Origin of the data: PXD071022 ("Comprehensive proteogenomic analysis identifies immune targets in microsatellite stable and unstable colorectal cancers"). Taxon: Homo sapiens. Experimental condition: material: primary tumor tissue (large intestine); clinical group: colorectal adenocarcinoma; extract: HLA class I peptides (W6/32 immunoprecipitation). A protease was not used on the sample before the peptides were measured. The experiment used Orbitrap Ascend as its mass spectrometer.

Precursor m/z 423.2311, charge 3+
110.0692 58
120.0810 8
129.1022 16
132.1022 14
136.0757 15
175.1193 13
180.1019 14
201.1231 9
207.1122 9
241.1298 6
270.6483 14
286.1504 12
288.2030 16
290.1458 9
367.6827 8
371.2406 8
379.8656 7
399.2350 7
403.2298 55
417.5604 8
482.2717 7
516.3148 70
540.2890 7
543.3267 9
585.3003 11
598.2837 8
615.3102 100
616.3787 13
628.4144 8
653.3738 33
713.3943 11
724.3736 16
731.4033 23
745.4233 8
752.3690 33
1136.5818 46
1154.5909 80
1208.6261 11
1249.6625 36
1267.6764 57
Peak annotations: 132.1022 is y1 +L, 288.2030 is y2 +R, 403.2298 is y3 +D, 516.3148 is y4 +L, 653.3738 is y5 +H, 286.1504 is b2 +RE, 399.2350 is b3 +I, 615.3102 is b5 +TD, 752.3690 is b6 +H, 1136.5818 is b9 +LDR, 482.2717 is b4-H2O, 598.2837 is b5-NH3, 367.6827 is b6-H2O++, 371.2406 is a3, 724.3736 is a6, 1267.6764 is prec, 110.0692 is imm. H
Candidate: REITDHLDRL [almost certain, 99%]
PTMs: none | Mass error: +2.7 ppm | Backbone bonds with an ion: 7 of 9 | From protein: Neurogenic locus notch homolog protein 3 (NOTCH3, Q9UM47) | Residues: 1998-2007 | Neutral mass: 1266.671 Da | Order not shown by the fragments: R1-E2, T4-D5